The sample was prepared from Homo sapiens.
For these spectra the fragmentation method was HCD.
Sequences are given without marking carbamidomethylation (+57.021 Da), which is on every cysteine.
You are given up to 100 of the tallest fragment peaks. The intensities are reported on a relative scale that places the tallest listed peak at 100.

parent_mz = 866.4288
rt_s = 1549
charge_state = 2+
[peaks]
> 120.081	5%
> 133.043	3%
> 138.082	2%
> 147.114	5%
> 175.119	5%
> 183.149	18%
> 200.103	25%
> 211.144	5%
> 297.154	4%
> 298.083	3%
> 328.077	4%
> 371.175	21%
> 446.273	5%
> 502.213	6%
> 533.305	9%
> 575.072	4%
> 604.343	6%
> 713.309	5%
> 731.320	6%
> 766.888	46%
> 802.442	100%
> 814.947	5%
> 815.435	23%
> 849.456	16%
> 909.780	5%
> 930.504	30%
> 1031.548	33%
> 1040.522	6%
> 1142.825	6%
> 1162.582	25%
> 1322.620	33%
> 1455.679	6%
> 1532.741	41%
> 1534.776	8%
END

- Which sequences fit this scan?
  AQPLCMTQPTASGTLR
Conf.: 99%

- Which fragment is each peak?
  Imm-C(cam) 133.043
y1 175.119
internal-PL-28 183.149
b2 200.103
internal-PL 211.144
b3 297.154
internal-PLC 371.175
y4 446.273
internal-PLCM 502.213
y5 533.305
y6 604.343
internal-PLCMTQ 731.320
y14^2+ 766.888
y8 802.442
y9 930.504
y10 1031.548
y11 1162.582
y12 1322.620
y14 1532.741

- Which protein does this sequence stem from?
  Rhotekin (RTKN, Q9BST9), residues 302 to 317.

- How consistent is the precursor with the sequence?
  With a calculated m/z of 866.4295, the error comes to -0.8 ppm.